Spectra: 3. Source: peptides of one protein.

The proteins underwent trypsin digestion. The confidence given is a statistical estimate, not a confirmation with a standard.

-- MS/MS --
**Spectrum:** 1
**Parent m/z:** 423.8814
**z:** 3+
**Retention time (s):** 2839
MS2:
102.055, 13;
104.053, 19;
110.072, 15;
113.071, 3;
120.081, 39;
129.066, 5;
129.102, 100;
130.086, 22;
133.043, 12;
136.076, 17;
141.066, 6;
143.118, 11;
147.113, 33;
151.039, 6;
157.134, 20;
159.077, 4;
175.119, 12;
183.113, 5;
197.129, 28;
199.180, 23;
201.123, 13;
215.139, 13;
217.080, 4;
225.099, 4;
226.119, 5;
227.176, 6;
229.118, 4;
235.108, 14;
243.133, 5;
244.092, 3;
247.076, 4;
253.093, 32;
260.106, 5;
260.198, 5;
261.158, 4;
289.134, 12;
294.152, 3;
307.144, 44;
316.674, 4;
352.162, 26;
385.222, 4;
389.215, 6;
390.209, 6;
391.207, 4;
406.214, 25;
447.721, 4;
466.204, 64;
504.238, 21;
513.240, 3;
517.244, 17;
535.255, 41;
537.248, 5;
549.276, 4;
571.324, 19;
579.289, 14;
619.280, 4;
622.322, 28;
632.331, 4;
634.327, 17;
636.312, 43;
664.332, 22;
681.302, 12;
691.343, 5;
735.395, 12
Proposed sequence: DHVNLGVEVC(cam)K
Posterior probability: 0.99
Could also be: none
Annotated peaks:
102.055 → imm(E)
110.072 → imm(H)
129.102 → y1-H2O
130.086 → y1-NH3
133.043 → imm(C(cam))
147.113 → y1
201.123 → internal VE-CO
225.099 → a2
229.118 → internal VE
253.093 → b2
260.106 → internal VC(cam)
289.134 → y2-H2O
307.144 → y2
352.162 → b3
406.214 → y3
466.204 → b4
517.244 → y4-H2O
535.255 → y4
579.289 → b5
619.280 → b6-NH3
634.327 → y5
636.312 → b6
691.343 → y6

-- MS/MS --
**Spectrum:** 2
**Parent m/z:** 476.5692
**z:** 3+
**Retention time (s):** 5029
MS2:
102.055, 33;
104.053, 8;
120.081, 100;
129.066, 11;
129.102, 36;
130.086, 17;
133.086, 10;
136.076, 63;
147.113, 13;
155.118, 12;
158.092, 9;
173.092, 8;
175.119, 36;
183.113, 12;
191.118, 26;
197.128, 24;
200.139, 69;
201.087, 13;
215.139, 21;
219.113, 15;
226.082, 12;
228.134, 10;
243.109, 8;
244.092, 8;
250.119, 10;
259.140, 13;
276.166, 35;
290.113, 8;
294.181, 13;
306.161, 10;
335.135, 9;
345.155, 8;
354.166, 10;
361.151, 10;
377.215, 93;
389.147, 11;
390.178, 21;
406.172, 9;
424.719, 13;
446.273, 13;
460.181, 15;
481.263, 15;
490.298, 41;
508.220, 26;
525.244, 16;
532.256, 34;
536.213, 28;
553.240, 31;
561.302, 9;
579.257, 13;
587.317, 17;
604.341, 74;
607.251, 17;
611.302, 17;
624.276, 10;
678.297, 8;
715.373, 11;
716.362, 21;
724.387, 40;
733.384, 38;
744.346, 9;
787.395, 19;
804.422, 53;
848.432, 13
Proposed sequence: FAGNYAAENLTTR
Posterior probability: 0.99
Could also be: none
Annotated peaks:
102.055 → imm(E)
120.081 → imm(F)
129.066 → internal AG
136.076 → imm(Y)
158.092 → y1-NH3
173.092 → internal AE-CO
175.119 → y1
191.118 → a2
197.128 → internal LT-H2O
200.139 → internal NL-CO
201.087 → internal AE
215.139 → internal LT
219.113 → b2
226.082 → internal EN-H2O
228.134 → internal NL
243.109 → internal AGN
244.092 → internal EN
259.140 → y2-NH3
276.166 → y2
335.135 → internal GNY
377.215 → y3
390.178 → b4
406.172 → internal AGNY
490.298 → y4
525.244 → a5
536.213 → b5-NH3
553.240 → b5
587.317 → y5-NH3
604.341 → y5
607.251 → b6-NH3
624.276 → b6
715.373 → y6-H2O
716.362 → y6-NH3
733.384 → y6
787.395 → y7-NH3
804.422 → y7

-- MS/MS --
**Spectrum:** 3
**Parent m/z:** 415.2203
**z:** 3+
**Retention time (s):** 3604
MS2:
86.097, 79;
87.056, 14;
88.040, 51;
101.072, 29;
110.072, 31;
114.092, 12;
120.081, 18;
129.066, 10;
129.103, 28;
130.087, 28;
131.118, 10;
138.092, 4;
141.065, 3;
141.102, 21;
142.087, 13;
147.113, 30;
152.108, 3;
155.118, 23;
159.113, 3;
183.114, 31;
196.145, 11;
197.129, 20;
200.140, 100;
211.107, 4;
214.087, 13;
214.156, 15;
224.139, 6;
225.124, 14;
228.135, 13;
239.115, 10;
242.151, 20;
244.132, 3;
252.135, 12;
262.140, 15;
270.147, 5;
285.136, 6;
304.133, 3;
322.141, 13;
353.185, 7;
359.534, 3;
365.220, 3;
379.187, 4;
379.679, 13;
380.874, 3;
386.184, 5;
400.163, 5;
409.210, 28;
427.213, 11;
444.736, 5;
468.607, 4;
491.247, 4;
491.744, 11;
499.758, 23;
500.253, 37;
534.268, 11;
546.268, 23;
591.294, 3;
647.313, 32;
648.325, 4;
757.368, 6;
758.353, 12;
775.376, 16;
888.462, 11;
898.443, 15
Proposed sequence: NLQLQTHFDK
Posterior probability: 0.99
Could also be: none
Annotated peaks:
86.097 → imm(L/I)
87.056 → a1
88.040 → imm(D)
101.072 → imm(Q)
110.072 → imm(H)
120.081 → imm(F)
129.103 → y1-H2O
130.087 → y1-NH3
147.113 → y1
200.140 → a2
211.107 → b2-NH3
214.156 → internal LQ-CO
228.135 → b2
239.115 → internal TH
242.151 → internal LQ
244.132 → y2-H2O
262.140 → y2
285.136 → internal HF
379.187 → y6-H2O²⁺
379.679 → y6-NH3²⁺
386.184 → internal THF
400.163 → internal HFD
409.210 → y3
444.736 → y7²⁺
499.758 → y8-H2O²⁺
500.253 → y8-NH3²⁺
546.268 → y4
647.313 → y5
757.368 → y6-H2O
758.353 → y6-NH3
775.376 → y6
888.462 → y7

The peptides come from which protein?
Ribonuclease Y (rny, O25455, Helicobacter pylori).

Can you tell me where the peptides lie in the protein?
NLQLQTHFDK (79-88), FAGNYAAENLTTR (207-219), DHVNLGVEVCK (387-397).

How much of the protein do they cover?
Coverage: 34 of 529 residues, 6%.